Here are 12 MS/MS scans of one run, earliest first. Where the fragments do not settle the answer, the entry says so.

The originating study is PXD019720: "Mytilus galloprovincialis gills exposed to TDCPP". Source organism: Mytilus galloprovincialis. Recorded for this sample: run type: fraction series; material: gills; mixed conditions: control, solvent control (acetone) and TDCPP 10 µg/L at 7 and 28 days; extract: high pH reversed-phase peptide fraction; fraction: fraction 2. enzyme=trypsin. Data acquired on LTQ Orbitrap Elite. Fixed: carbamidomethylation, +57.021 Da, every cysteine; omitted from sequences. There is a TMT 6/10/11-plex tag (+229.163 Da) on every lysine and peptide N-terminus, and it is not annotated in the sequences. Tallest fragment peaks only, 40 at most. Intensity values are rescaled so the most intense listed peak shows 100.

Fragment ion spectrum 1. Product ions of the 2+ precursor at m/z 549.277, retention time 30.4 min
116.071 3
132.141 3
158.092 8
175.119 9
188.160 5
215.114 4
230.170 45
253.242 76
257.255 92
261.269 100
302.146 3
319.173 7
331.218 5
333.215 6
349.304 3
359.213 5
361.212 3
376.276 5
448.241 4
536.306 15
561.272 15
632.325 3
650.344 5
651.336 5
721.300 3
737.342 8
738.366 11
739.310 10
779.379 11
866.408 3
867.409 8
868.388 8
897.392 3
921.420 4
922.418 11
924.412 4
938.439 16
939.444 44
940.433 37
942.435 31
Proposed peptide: MSTTESGR (0.85); alternatively anything else (0.15)
Identified fragments:
116.071 3 unassigned
132.141 3 unassigned
158.092 8 y1-17
175.119 9 y1
188.160 5 unassigned
215.114 4 y2-17
230.170 45 tag ion
253.242 76 unassigned
257.255 92 unassigned
261.269 100 unassigned
302.146 3 y3-17
319.173 7 y3
331.218 5 unassigned
333.215 6 a1
349.304 3 unassigned
359.213 5 unassigned
361.212 3 b1
376.276 5 unassigned
448.241 4 b2
536.306 15 unassigned
561.272 15 unassigned
632.325 3 b4-18
650.344 5 b4
651.336 5 unassigned
721.300 3 unassigned
737.342 8 y7
738.366 11 unassigned
739.310 10 unassigned
779.379 11 b5
866.408 3 b6
867.409 8 unassigned
868.388 8 unassigned
897.392 3 unassigned
921.420 4 unassigned
922.418 11 unassigned
924.412 4 unassigned
938.439 16 unassigned
939.444 44 unassigned
940.433 37 unassigned
942.435 31 unassigned

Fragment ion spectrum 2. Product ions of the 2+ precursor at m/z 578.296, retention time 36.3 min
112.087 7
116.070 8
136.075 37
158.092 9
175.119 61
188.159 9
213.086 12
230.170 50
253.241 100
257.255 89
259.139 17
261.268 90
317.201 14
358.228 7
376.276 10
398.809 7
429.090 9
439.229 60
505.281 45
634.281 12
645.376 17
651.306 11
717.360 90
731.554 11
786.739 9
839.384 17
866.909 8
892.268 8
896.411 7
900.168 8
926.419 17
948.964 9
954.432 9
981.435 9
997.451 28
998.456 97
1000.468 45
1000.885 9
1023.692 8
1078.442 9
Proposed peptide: STSPDYTR (0.35); alternatively anything else (0.65)
Identified fragments:
112.087 7 imm R-17
116.070 8 unassigned
136.075 37 imm Y
158.092 9 y1-17
175.119 61 y1
188.159 9 unassigned
213.086 12 unassigned
230.170 50 tag ion
253.241 100 unassigned
257.255 89 unassigned
259.139 17 y2-17
261.268 90 unassigned
317.201 14 b1
358.228 7 unassigned
376.276 10 unassigned
398.809 7 unassigned
429.090 9 unassigned
439.229 60 y3
505.281 45 b3
634.281 12 y5-17
645.376 17 unassigned
651.306 11 y5
717.360 90 b5
731.554 11 unassigned
786.739 9 unassigned
839.384 17 y7
866.909 8 unassigned
892.268 8 unassigned
896.411 7 unassigned
900.168 8 unassigned
926.419 17 unassigned
948.964 9 unassigned
954.432 9 unassigned
981.435 9 unassigned
997.451 28 unassigned
998.456 97 unassigned
1000.468 45 unassigned
1000.885 9 unassigned
1023.692 8 unassigned
1078.442 9 unassigned

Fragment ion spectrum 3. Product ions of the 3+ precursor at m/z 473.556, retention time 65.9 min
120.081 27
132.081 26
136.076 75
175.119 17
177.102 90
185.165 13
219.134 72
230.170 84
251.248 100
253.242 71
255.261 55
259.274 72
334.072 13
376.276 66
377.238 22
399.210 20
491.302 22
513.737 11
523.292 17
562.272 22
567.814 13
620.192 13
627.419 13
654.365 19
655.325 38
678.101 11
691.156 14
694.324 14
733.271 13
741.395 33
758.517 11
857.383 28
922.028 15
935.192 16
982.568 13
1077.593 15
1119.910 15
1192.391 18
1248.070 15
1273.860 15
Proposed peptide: FYDSDYHSR (0.70); alternatively anything else (0.30)
Identified fragments:
120.081 27 imm F
132.081 26 unassigned
136.076 75 imm Y
175.119 17 y1
177.102 90 unassigned
185.165 13 unassigned
219.134 72 unassigned
230.170 84 tag ion
251.248 100 unassigned
253.242 71 unassigned
255.261 55 unassigned
259.274 72 unassigned
334.072 13 unassigned
376.276 66 unassigned
377.238 22 b1
399.210 20 y3
491.302 22 unassigned
513.737 11 unassigned
523.292 17 unassigned
562.272 22 y4
567.814 13 unassigned
620.192 13 unassigned
627.419 13 unassigned
654.365 19 unassigned
655.325 38 b3
678.101 11 unassigned
691.156 14 unassigned
694.324 14 unassigned
733.271 13 unassigned
741.395 33 unassigned
758.517 11 unassigned
857.383 28 b5
922.028 15 unassigned
935.192 16 unassigned
982.568 13 unassigned
1077.593 15 unassigned
1119.910 15 unassigned
1192.391 18 unassigned
1248.070 15 unassigned
1273.860 15 unassigned

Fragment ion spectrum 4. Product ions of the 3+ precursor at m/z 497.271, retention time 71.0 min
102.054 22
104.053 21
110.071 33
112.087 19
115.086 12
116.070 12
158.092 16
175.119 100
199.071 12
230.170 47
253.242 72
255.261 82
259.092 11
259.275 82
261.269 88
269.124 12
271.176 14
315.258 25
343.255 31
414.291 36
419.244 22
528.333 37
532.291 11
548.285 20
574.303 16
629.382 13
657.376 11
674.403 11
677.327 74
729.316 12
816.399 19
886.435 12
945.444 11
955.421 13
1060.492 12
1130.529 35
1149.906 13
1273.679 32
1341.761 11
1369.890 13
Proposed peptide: LANEREEMLR (0.99)
Identified fragments:
102.054 22 imm E
104.053 21 imm M
110.071 33 unassigned
112.087 19 imm R-17
115.086 12 unassigned
116.070 12 unassigned
158.092 16 y1-17
175.119 100 y1
199.071 12 unassigned
230.170 47 tag ion
253.242 72 unassigned
255.261 82 unassigned
259.092 11 int(EE)
259.275 82 unassigned
261.269 88 unassigned
269.124 12 unassigned
271.176 14 y2-17
315.258 25 a1
343.255 31 b1
414.291 36 b2
419.244 22 y3
528.333 37 b3
532.291 11 unassigned
548.285 20 y4
574.303 16 unassigned
629.382 13 a4
657.376 11 b4
674.403 11 unassigned
677.327 74 y5
729.316 12 unassigned
816.399 19 y6-17
886.435 12 unassigned
945.444 11 y7-17
955.421 13 unassigned
1060.492 12 unassigned
1130.529 35 y9-17
1149.906 13 unassigned
1273.679 32 unassigned
1341.761 11 unassigned
1369.890 13 unassigned

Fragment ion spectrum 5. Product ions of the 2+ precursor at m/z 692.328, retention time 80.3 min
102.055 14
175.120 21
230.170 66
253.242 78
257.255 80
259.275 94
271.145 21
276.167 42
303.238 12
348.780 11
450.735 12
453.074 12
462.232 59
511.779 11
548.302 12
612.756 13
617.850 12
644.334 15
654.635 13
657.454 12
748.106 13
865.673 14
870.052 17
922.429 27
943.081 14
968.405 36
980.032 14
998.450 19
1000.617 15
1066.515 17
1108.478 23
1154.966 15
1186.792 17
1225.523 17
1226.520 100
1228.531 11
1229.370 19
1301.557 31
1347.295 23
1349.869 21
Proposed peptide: WNGGYDGETR (0.80); alternatively anything else (0.20)
Identified fragments:
102.055 14 imm E
175.120 21 y1
230.170 66 tag ion
253.242 78 unassigned
257.255 80 unassigned
259.275 94 unassigned
271.145 21 unassigned
276.167 42 y2
303.238 12 unassigned
348.780 11 unassigned
450.735 12 unassigned
453.074 12 unassigned
462.232 59 y4
511.779 11 unassigned
548.302 12 unassigned
612.756 13 unassigned
617.850 12 unassigned
644.334 15 b4
654.635 13 unassigned
657.454 12 unassigned
748.106 13 unassigned
865.673 14 unassigned
870.052 17 unassigned
922.429 27 b6
943.081 14 unassigned
968.405 36 y9
980.032 14 unassigned
998.450 19 unassigned
1000.617 15 unassigned
1066.515 17 unassigned
1108.478 23 b8
1154.966 15 unassigned
1186.792 17 unassigned
1225.523 17 unassigned
1226.520 100 unassigned
1228.531 11 unassigned
1229.370 19 unassigned
1301.557 31 unassigned
1347.295 23 unassigned
1349.869 21 unassigned

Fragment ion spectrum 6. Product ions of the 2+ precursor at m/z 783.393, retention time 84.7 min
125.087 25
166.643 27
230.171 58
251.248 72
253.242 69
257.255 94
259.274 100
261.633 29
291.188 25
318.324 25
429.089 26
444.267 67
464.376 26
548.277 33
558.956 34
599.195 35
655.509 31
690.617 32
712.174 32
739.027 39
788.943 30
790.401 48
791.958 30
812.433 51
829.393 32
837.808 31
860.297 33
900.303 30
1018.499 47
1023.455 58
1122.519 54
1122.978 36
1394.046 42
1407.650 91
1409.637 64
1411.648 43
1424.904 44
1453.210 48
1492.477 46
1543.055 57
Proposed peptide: VDVSCVEGQTSR (0.80); alternatively anything else (0.20)
Identified fragments:
125.087 25 unassigned
166.643 27 unassigned
230.171 58 tag ion
251.248 72 unassigned
253.242 69 unassigned
257.255 94 unassigned
259.274 100 unassigned
261.633 29 unassigned
291.188 25 unassigned
318.324 25 unassigned
429.089 26 unassigned
444.267 67 b2
464.376 26 unassigned
548.277 33 y5
558.956 34 unassigned
599.195 35 unassigned
655.509 31 unassigned
690.617 32 unassigned
712.174 32 unassigned
739.027 39 unassigned
788.943 30 unassigned
790.401 48 b5
791.958 30 unassigned
812.433 51 unassigned
829.393 32 unassigned
837.808 31 unassigned
860.297 33 unassigned
900.303 30 unassigned
1018.499 47 b7
1023.455 58 y9
1122.519 54 y10
1122.978 36 unassigned
1394.046 42 unassigned
1407.650 91 unassigned
1409.637 64 unassigned
1411.648 43 unassigned
1424.904 44 unassigned
1453.210 48 unassigned
1492.477 46 unassigned
1543.055 57 unassigned

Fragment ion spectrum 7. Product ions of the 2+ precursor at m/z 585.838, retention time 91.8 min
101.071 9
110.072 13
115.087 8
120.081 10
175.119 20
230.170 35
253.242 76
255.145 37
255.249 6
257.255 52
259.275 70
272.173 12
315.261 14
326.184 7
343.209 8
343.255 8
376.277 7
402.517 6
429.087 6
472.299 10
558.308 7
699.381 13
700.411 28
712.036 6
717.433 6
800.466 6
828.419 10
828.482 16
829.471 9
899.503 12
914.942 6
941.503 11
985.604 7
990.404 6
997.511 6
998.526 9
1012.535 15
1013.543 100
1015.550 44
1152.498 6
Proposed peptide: IEDIQAPR (0.90)
Identified fragments:
101.071 9 imm Q
110.072 13 unassigned
115.087 8 unassigned
120.081 10 unassigned
175.119 20 y1
230.170 35 tag ion
253.242 76 unassigned
255.145 37 y2-17
255.249 6 unassigned
257.255 52 unassigned
259.275 70 unassigned
272.173 12 y2
315.261 14 a1
326.184 7 y3-17
343.209 8 y3
343.255 8 b1
376.277 7 unassigned
402.517 6 unassigned
429.087 6 unassigned
472.299 10 b2
558.308 7 unassigned
699.381 13 y6
700.411 28 b4
712.036 6 unassigned
717.433 6 unassigned
800.466 6 unassigned
828.419 10 y7
828.482 16 b5
829.471 9 unassigned
899.503 12 b6
914.942 6 unassigned
941.503 11 unassigned
985.604 7 unassigned
990.404 6 unassigned
997.511 6 unassigned
998.526 9 unassigned
1012.535 15 unassigned
1013.543 100 unassigned
1015.550 44 unassigned
1152.498 6 unassigned

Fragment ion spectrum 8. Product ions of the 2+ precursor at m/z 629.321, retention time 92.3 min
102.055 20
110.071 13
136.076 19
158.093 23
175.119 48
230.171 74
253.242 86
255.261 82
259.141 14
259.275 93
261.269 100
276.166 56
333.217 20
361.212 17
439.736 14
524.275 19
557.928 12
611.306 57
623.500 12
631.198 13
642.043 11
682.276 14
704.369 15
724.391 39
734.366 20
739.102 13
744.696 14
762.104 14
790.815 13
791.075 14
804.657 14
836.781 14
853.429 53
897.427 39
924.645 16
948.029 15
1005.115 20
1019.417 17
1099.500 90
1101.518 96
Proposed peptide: MYSLEETR (0.95)
Identified fragments:
102.055 20 imm E
110.071 13 unassigned
136.076 19 imm Y
158.093 23 y1-17
175.119 48 y1
230.171 74 tag ion
253.242 86 unassigned
255.261 82 unassigned
259.141 14 y2-17
259.275 93 unassigned
261.269 100 unassigned
276.166 56 y2
333.217 20 a1
361.212 17 b1
439.736 14 unassigned
524.275 19 b2
557.928 12 unassigned
611.306 57 b3
623.500 12 unassigned
631.198 13 unassigned
642.043 11 unassigned
682.276 14 unassigned
704.369 15 unassigned
724.391 39 b4
734.366 20 y6
739.102 13 unassigned
744.696 14 unassigned
762.104 14 unassigned
790.815 13 unassigned
791.075 14 unassigned
804.657 14 unassigned
836.781 14 unassigned
853.429 53 b5
897.427 39 y7
924.645 16 unassigned
948.029 15 unassigned
1005.115 20 unassigned
1019.417 17 unassigned
1099.500 90 unassigned
1101.518 96 unassigned

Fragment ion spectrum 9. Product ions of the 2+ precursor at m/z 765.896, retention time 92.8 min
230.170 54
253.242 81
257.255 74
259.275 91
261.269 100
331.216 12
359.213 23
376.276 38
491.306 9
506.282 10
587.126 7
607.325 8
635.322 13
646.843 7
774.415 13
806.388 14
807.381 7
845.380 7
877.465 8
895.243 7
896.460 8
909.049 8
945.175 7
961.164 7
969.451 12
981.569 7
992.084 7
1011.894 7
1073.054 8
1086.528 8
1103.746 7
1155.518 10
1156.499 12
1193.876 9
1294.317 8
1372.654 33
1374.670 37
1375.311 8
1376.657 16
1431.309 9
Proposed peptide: EFEGNYADK (0.90)
Identified fragments:
230.170 54 tag ion
253.242 81 unassigned
257.255 74 unassigned
259.275 91 unassigned
261.269 100 unassigned
331.216 12 a1
359.213 23 b1
376.276 38 y1
491.306 9 y2
506.282 10 b2
587.126 7 unassigned
607.325 8 a3
635.322 13 b3
646.843 7 unassigned
774.415 13 unassigned
806.388 14 b5
807.381 7 unassigned
845.380 7 unassigned
877.465 8 unassigned
895.243 7 unassigned
896.460 8 y6
909.049 8 unassigned
945.175 7 unassigned
961.164 7 unassigned
969.451 12 b6
981.569 7 unassigned
992.084 7 unassigned
1011.894 7 unassigned
1073.054 8 unassigned
1086.528 8 unassigned
1103.746 7 unassigned
1155.518 10 b8
1156.499 12 unassigned
1193.876 9 unassigned
1294.317 8 unassigned
1372.654 33 unassigned
1374.670 37 unassigned
1375.311 8 unassigned
1376.657 16 unassigned
1431.309 9 unassigned

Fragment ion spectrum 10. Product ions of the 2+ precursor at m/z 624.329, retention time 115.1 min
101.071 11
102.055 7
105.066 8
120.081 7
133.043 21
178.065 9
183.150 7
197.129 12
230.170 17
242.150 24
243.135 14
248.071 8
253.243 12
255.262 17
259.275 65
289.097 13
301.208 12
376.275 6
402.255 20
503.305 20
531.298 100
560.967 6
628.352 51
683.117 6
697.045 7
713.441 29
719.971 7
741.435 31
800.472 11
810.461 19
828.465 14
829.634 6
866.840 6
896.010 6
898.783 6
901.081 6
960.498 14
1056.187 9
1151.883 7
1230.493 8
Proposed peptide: ATEPISCQI (0.85); alternatively anything else (0.15)
Identified fragments:
101.071 11 imm Q
102.055 7 imm E
105.066 8 unassigned
120.081 7 unassigned
133.043 21 imm C(cam)
178.065 9 unassigned
183.150 7 unassigned
197.129 12 unassigned
230.170 17 tag ion
242.150 24 y2-18
243.135 14 y2-17
248.071 8 int(SC)
253.243 12 unassigned
255.262 17 unassigned
259.275 65 unassigned
289.097 13 int(CQ)
301.208 12 b1
376.275 6 unassigned
402.255 20 b2
503.305 20 a3
531.298 100 b3
560.967 6 unassigned
628.352 51 b4
683.117 6 unassigned
697.045 7 unassigned
713.441 29 a5
719.971 7 unassigned
741.435 31 b5
800.472 11 a6
810.461 19 b6-18
828.465 14 b6
829.634 6 unassigned
866.840 6 unassigned
896.010 6 unassigned
898.783 6 unassigned
901.081 6 unassigned
960.498 14 unassigned
1056.187 9 unassigned
1151.883 7 unassigned
1230.493 8 unassigned

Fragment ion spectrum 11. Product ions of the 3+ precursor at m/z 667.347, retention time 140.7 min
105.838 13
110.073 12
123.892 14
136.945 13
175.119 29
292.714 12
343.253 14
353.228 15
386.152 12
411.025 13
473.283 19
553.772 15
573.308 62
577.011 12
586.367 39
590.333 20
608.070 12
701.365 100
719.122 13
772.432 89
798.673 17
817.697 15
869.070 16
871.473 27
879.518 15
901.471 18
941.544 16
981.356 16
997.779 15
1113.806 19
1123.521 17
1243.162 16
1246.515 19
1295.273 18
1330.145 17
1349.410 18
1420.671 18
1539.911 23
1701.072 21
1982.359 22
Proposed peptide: no reliable match

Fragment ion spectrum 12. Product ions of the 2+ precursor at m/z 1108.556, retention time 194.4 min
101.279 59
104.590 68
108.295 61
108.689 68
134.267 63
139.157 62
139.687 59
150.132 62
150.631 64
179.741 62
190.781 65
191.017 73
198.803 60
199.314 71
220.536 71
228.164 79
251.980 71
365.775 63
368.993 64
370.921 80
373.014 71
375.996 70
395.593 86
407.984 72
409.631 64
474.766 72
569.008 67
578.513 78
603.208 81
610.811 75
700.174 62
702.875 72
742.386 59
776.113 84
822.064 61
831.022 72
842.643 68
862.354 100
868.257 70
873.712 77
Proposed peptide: unassigned